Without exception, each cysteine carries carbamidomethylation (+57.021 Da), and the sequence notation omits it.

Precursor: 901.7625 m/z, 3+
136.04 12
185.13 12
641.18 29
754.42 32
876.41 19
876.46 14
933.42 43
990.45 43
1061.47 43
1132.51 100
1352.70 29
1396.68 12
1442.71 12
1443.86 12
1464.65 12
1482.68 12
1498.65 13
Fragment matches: 185.13 [b2] | 754.42 [b9] | 876.41 [y8] | 933.42 [y9] | 990.45 [y10] | 1061.47 [y11] | 1132.51 [y12] | 1464.65 [y16]
Best candidate: LASVPTGGAAASGAAGSSSAAAGGEEAAAEEK
Reliability: 60%
Neutral mass: 2702.266 Da

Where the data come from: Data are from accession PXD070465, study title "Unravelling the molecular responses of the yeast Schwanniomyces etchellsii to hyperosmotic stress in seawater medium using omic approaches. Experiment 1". Recorded for this sample: organism: Schwanniomyces etchellsii; strain: CECT 11406; material: yeast cells. Enzyme: trypsin. These spectra were measured on TripleTOF 6600+.